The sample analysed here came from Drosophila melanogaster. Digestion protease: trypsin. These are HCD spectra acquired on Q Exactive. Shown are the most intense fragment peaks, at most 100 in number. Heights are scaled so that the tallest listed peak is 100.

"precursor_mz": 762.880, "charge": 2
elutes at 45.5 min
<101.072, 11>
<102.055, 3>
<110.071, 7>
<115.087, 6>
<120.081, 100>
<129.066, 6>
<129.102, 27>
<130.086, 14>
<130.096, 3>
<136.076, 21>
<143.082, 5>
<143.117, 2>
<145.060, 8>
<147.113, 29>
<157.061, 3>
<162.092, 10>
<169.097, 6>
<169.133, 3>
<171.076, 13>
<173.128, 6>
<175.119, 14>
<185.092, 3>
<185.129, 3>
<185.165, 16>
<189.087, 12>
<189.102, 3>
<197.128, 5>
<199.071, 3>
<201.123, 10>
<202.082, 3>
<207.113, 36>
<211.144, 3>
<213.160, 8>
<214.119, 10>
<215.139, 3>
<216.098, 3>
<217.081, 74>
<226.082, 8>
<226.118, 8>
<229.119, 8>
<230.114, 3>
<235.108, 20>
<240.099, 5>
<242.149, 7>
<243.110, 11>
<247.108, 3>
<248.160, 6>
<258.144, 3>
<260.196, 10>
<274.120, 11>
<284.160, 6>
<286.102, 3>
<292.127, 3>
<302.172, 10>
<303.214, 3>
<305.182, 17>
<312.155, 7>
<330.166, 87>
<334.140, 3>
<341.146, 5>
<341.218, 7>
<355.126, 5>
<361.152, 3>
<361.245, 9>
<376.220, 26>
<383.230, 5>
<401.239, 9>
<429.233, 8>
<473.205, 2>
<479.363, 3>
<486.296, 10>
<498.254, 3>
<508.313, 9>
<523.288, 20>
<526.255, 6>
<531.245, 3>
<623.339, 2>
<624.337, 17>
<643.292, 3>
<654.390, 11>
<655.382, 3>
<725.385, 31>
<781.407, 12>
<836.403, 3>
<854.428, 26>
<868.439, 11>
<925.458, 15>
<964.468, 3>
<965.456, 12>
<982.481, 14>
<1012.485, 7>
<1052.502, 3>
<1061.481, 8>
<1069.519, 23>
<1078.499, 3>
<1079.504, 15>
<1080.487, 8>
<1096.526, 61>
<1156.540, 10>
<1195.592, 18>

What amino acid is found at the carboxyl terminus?
Lysine, i.e. K.

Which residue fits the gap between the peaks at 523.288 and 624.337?
Here the gap is 101.049, a match for threonine (T) with its residue mass of 101.048.

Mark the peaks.
m/z 147.113: y1
m/z 248.160: y2
m/z 305.182: y3
m/z 376.220: y4
m/z 523.288: y5
m/z 624.337: y6
m/z 725.385: y7
m/z 854.428: y8
m/z 982.481: y9
m/z 1096.526: y10
m/z 1195.592: y11
m/z 217.081: b2
m/z 330.166: b3
m/z 429.233: b4
m/z 129.102: y1-H2O
m/z 130.086: y1-NH3
m/z 836.403: y8-H2O
m/z 964.468: y9-H2O
m/z 965.456: y9-NH3
m/z 1079.504: y10-NH3
m/z 199.071: b2-H2O
m/z 312.155: b3-H2O
m/z 526.255: b5-NH3
m/z 189.087: a2
m/z 302.172: a3
m/z 401.239: a4
m/z 129.066: internal-AG
m/z 185.165: internal-LV-CO
m/z 201.123: internal-DL-CO
m/z 213.160: internal-LV
m/z 214.119: internal-VN
m/z 229.119: internal-DL
m/z 230.114: internal-AGT
m/z 243.110: internal-NQ
m/z 101.072: Q immonium
m/z 102.055: E immonium
m/z 120.081: F immonium

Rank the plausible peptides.
TDLVNQETTFAGTK (confident, 99%)

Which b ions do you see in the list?
b2, b3 and b4.

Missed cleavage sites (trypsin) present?
The peptide contains none.

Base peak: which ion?
Assignment for m/z 120.081: F immonium, i.e. the immonium ion of phenylalanine.

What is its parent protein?
Nucleoprotein TPR (Mgtor, A1Z8P9), residues 1564 to 1577.